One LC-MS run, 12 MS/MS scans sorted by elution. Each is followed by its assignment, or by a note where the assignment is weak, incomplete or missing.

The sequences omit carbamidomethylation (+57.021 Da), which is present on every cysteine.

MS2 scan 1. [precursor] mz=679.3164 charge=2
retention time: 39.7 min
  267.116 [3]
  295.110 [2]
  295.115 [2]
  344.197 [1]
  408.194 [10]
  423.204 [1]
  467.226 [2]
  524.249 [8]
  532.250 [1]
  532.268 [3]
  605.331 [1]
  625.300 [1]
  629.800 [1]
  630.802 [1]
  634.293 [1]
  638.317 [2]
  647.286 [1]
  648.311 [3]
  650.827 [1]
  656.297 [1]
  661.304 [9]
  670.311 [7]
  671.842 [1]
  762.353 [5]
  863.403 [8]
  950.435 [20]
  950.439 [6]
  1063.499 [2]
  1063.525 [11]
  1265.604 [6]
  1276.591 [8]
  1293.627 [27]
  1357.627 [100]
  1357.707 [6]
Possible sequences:
1. M(ox)FLSTTHGYER, near certain
Molecular formula: C59H88N16O19S | Monoisotopic mass: 1356.6132 Da | Precursor mass error: +3.7 ppm | Measured neutral mass: 1356.618 Da
Fragment assignments:
1357.627	parent
950.435	y8
1063.525	y9
408.194	b3
661.304	y5
524.249	y4
863.403	y7
670.311	parent-18^2
762.353	y6
532.268	y9^2
267.116	a2
295.110	b2
467.226	y3
344.197	b3-64
423.204	y7-18^2

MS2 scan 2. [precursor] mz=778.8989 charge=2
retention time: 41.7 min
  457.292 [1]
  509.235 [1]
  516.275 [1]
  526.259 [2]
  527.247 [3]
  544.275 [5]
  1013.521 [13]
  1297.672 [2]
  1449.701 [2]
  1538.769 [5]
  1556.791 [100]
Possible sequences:
1. TGTGNLPVMNDGKPR, toss-up
Measured neutral mass: 1555.783 Da
Fragment assignments:
1556.791	parent
1013.521	y9
544.275	b6
527.247	b6-17
1297.672	y12
526.259	b6-18
457.292	y4
516.275	a6

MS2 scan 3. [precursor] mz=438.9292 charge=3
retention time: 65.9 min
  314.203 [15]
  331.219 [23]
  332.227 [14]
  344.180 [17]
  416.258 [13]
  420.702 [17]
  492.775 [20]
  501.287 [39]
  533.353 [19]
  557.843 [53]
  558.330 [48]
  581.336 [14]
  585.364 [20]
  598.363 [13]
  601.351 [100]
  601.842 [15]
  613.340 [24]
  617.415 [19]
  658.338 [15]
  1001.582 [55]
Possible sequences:
1. ISLITLEVDRR, very likely
Molecular formula: C57H103N17O18 | Monoisotopic mass: 1313.7667 Da | Precursor mass error: -0.7 ppm | Measured neutral mass: 1313.766 Da
Fragment assignments:
601.351	y10^2
1001.582	y8
557.843	y9^2
501.287	y8^2
331.219	y2
492.775	y8-17^2
344.180	internal-TLE
314.203	b3

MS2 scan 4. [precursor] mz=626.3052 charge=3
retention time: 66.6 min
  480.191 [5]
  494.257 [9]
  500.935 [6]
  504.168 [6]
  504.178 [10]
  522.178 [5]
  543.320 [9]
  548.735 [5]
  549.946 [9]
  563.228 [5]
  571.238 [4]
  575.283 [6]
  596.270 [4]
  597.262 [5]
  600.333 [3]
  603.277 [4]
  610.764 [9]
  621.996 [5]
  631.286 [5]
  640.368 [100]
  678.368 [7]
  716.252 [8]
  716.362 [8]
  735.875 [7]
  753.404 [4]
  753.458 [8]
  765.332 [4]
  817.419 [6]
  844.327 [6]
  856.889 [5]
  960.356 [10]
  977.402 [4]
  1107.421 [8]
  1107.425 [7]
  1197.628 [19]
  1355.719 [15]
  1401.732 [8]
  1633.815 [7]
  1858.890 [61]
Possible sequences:
1. QDYDPDKDFLPPDLAK, very likely
Molecular formula: C85H125N19O29 | Monoisotopic mass: 1875.8891 Da | Precursor mass error: +2.5 ppm | Measured neutral mass: 1875.894 Da
Fragment assignments:
640.368	y6
1355.719	y12
960.356	b8-17
610.764	b10-17^2
543.320	y5
716.252	b6-18
716.362	internal-PDKDFL
753.458	y7
735.875	y13^2
1107.425	b9-17
1633.815	y14
678.368	y12^2
817.419	y14^2
504.168	b4-18
522.178	b4
856.889	b15-18^2
480.191	b8-18^2
603.277	internal-PDKDF
977.402	b8
765.332	b13-17^2

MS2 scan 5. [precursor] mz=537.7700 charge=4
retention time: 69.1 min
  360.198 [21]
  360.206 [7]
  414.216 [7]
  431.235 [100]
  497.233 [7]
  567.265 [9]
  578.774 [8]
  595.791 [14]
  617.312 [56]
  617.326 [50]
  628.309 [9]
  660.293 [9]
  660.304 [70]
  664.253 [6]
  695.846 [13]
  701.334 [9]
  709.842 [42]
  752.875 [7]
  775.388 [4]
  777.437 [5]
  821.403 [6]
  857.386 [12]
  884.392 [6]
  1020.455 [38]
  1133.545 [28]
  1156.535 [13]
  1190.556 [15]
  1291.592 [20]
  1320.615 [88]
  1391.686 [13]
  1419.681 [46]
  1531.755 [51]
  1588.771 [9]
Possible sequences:
1. YPDHEVAAHLGEVLWAQGR, very likely
Molecular formula: C97H142N28O28 | Monoisotopic mass: 2147.0548 Da | Precursor mass error: -1.8 ppm | Measured neutral mass: 2147.051 Da
Fragment assignments:
431.235	y4
660.304	b12^2
617.312	y5
1531.755	b14
709.842	b13^2
1020.455	b9
1133.545	b10
360.198	y3
1190.556	b11
595.791	b11^2
567.265	b10^2
414.216	y4-17

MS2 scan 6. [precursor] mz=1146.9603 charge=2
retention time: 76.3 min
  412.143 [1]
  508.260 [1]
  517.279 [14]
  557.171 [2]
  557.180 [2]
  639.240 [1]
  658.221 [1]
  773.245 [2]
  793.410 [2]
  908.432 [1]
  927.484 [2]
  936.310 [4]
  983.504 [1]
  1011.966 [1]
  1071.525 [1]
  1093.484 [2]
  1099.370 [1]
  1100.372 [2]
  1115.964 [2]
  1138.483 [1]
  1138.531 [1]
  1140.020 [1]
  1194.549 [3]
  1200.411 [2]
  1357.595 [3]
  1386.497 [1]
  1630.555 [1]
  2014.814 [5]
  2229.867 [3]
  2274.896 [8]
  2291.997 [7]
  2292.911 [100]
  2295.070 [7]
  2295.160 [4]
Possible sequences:
1. YDMM(ox)TDYYTDADQFPWSK, toss-up
2. YDM(ox)MTDYYTDADQFPWSK, toss-up
Too few site-determining ions to place the modification firmly.
Measured neutral mass: 2291.906 Da
Fragment assignments, taking the likeliest candidate:
2292.911	parent
517.279	y4
2014.814	y16
936.310	b7
1194.549	y10
1357.595	y11
1093.484	y9
557.171	b4
773.245	b6
1200.411	b9
1386.497	b11
1099.370	b8
658.221	b5

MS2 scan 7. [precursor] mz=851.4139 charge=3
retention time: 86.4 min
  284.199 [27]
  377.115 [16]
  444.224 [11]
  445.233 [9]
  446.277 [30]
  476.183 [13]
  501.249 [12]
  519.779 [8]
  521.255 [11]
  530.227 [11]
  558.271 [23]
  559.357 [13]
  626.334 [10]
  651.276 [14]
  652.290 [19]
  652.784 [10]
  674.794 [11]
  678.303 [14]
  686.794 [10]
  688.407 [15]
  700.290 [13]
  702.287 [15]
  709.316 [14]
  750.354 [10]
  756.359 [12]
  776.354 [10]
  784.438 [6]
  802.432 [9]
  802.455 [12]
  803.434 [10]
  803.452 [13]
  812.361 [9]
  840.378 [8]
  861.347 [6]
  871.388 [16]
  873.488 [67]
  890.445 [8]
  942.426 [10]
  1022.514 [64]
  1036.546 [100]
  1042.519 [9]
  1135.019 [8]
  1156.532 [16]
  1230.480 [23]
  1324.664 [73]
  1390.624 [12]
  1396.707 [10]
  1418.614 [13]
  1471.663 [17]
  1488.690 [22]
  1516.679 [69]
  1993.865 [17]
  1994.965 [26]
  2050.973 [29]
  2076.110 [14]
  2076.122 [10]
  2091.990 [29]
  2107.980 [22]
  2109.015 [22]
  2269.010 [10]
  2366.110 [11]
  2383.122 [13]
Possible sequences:
1. GILCGGPTDAVDM(ox)NVYANEIWLK, near certain
Molecular formula: C112H174N28O36S2 | Monoisotopic mass: 2551.2087 Da | Precursor mass error: +4.4 ppm | Measured neutral mass: 2551.220 Da
Fragment assignments:
1036.546	y8
1516.679	b15
873.488	y7
446.277	y3
2091.990	y19-17
284.199	b3
1994.965	y17
558.271	b6
1488.690	a15
2109.015	y19
1993.865	b19
871.388	b9
377.115	internal-DM(ox)N
1156.532	b12
688.407	y5
476.183	internal-VDM(ox)N
559.357	y4
501.249	b5
802.455	y6
756.359	b8
444.224	b4
2269.010	y20
1396.707	y11
942.426	b10
1135.019	y20^2
784.438	y6-18

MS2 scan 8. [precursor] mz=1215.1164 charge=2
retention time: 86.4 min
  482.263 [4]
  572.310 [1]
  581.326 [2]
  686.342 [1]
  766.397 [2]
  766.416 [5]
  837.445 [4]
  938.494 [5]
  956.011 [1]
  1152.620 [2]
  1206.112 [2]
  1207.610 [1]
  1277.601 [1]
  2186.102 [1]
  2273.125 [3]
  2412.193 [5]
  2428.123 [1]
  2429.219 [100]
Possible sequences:
1. GVSLTNNSFEDLTLTAGQVSFTK, very likely
Molecular formula: C106H169N27O38 | Monoisotopic mass: 2428.2122 Da | Precursor mass error: +2.5 ppm | Measured neutral mass: 2428.218 Da
Fragment assignments:
2429.219	parent
766.416	y7
938.494	y9
837.445	y8
482.263	y4
2273.125	y21
1206.112	parent-18^2
581.326	y5
1152.620	y11
686.342	b7
2186.102	y20
1277.601	b12
572.310	b6

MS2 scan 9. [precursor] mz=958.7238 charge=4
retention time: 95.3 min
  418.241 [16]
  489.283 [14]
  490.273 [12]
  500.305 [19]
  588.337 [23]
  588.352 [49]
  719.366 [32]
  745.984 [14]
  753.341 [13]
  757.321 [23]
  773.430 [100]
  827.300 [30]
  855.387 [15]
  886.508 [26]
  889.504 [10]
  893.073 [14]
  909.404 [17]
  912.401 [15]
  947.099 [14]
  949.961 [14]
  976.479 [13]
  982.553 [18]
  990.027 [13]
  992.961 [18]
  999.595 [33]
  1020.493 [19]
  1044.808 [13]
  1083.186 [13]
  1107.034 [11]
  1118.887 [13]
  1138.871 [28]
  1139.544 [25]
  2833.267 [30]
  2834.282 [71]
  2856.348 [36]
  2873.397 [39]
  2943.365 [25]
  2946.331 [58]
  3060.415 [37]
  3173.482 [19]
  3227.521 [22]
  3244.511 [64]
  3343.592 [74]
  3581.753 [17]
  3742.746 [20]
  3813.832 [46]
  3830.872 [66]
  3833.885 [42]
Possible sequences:
1. EGSCDKAFAPM(ox)STFKLPLAIMGYDADILLDATTPR, long shot
2. EGSCDKAFAPMSTFKLPLAIM(ox)GYDADILLDATTPR, long shot
Too few site-determining ions to place the modification firmly.
Measured neutral mass: 3830.866 Da
Fragment assignments, taking the likeliest candidate:
773.430	y7
2834.282	b26 isotope
2946.331	b27
999.595	y9
2833.267	b26
886.508	y8
1020.493	b28^3
500.305	y9^2
982.553	y9-17

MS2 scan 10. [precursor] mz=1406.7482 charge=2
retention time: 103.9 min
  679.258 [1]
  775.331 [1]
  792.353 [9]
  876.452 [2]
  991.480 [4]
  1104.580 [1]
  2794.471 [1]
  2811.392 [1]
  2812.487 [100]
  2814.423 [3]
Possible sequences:
1. SQEYGNIPLPVGNLIIIDGTIGWSGAK, toss-up
Measured neutral mass: 2811.482 Da
Fragment assignments:
2812.487	parent
792.353	b7
991.480	y10
876.452	y9
775.331	b7-17
1104.580	y11
679.258	b6

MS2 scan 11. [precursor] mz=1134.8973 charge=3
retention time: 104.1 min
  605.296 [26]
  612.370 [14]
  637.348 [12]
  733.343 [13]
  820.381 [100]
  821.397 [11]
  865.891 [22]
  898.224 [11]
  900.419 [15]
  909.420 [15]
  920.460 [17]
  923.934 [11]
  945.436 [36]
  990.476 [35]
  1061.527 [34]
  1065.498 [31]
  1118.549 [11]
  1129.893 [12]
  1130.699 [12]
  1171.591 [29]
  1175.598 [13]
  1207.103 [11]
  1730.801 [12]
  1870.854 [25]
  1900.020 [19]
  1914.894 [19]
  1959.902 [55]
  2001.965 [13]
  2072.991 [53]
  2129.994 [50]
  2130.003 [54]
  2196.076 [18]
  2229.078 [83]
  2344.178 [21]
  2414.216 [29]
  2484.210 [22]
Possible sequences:
1. AAFEYAQAHQQLADWSAALGVLAAVSQDDTVR, very likely
Molecular formula: C150H228N42O49 | Monoisotopic mass: 3401.6640 Da | Precursor mass error: +1.8 ppm | Measured neutral mass: 3401.670 Da
Fragment assignments:
820.381	y7
2229.078	b21
1959.902	b18
2130.003	b20
2072.991	b19
990.476	y9
1061.527	y10
1065.498	b20^2
2414.216	y23
1171.591	b22^2
605.296	y5
1870.854	b17-18
865.891	b15^2
2484.210	b24
909.420	b16^2
900.419	b16-18^2
733.343	y6
1730.801	b15
637.348	y12^2
1207.103	b23^2

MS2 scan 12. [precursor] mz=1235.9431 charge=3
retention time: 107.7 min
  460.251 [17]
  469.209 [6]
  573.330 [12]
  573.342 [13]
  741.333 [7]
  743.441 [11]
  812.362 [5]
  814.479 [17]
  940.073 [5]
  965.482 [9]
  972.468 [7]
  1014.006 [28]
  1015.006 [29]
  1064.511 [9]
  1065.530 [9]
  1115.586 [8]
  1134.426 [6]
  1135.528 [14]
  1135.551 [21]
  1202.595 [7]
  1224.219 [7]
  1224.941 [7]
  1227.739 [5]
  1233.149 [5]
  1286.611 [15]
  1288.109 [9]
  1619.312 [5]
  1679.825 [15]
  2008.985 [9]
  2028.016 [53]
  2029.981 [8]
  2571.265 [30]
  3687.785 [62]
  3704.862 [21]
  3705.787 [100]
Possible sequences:
1. TYGFLNDPNLPAFQTPPSQGWSTADWAGIIGDIR, very likely
Molecular formula: C170H245N43O51 | Monoisotopic mass: 3704.7900 Da | Precursor mass error: +4.7 ppm | Measured neutral mass: 3704.807 Da
Fragment assignments:
3705.787	parent
2571.265	y24
1014.006	y19^2
1135.551	b10
814.479	y8
460.251	y4
1679.825	b15
1286.611	b12-17
573.330	y5
743.441	y7
965.482	y18^2
2008.985	y19-18
1064.511	y20^2
1115.586	y10
469.209	b4
1619.312	y30^2

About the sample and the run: Enzymatic digestion was performed using trypsin. Instrument for these spectra: timsTOF HT.